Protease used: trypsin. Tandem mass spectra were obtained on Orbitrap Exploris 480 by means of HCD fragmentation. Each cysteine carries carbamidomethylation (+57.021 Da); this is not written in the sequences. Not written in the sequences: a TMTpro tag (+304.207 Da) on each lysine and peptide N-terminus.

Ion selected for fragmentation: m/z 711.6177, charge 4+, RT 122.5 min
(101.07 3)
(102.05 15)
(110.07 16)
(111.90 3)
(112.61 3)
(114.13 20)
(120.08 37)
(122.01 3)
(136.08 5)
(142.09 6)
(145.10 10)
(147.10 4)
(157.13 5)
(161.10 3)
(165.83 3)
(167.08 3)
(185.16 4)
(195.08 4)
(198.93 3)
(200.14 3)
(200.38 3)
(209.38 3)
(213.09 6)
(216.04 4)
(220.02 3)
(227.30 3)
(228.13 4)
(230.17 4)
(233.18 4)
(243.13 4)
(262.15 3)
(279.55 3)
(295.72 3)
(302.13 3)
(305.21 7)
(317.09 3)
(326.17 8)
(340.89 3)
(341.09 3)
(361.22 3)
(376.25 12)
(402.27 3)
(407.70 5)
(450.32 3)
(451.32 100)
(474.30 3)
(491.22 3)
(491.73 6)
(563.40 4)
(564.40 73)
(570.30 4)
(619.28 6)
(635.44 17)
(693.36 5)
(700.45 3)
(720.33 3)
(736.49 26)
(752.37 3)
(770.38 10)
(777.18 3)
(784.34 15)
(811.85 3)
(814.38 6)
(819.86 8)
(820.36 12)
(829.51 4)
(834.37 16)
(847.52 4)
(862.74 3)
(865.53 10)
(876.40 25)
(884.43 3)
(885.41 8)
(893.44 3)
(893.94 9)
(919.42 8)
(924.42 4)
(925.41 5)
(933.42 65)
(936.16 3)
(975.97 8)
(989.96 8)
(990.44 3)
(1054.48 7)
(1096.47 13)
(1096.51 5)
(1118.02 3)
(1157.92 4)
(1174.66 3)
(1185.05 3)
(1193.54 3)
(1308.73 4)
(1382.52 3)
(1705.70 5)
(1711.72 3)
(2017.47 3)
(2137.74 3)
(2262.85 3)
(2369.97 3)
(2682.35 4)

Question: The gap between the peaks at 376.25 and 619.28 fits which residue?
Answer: A residue mass of 243.03, that of tyrosine (Y) with phosphorylation, matches the observed gap of 243.03.

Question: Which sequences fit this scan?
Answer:
* AY[Phospho]TNFDAERDALNIETAIK: 99%

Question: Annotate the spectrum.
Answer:
imm(E)	102.05
imm(F)	120.08
imm(Y)	136.08
internal-LN-CO	200.14
imm(Y(ph))	216.04
internal-LN	228.13
internal-IE	243.13
internal-ETA	302.13
whole tag	305.21
b1	376.25
y1	451.32
y2	564.40
b2	619.28
y3	635.44
b3	720.33
y4	736.49
b10++	784.34
b11++	819.86
b11++ isotope	820.36
b4	834.37
y5-H2O	847.52
y5	865.53
b12++	876.40
b13-H2O++	924.42
b13++	933.42
b14++	989.96
b15++	1054.48
b6	1096.47

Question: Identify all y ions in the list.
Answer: y1, y2, y3, y4 and y5.